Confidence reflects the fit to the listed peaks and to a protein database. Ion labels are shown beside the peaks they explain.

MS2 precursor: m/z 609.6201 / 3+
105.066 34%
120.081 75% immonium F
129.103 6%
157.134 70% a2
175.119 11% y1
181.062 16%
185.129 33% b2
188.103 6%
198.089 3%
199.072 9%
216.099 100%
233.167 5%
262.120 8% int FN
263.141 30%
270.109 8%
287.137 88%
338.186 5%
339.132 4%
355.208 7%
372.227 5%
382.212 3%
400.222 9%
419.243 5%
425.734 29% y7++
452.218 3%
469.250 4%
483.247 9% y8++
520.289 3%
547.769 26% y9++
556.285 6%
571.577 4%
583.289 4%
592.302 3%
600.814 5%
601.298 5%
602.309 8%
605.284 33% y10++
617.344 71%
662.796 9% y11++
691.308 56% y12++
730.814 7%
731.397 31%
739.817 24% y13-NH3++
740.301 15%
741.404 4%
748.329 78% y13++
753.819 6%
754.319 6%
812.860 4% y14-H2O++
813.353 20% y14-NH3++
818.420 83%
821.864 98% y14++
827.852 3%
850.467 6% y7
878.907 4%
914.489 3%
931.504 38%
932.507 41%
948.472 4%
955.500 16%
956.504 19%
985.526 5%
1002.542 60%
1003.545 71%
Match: ALFNGDDEDSTTMVRR
Confidence in the match: secure
Mods: none
Formula: C74H119N23O29S
Mass error: +6.6 ppm
Matched intensity: 40%
Cleavages seen: 9 of 15
Neutral mass: 1825.838 Da
Specificity: one end was not made by the enzyme

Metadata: Sample source (organism): Desulfofundulus sp. TPOSR. Sample conditions: strain: TPOSR (DSM 110707); genome: GCF_011393055.1; material: cells; time: mid-exponential phase. Digestion enzyme: trypsin. Precursors were fragmented using HCD; instrument: Orbitrap Exploris 480.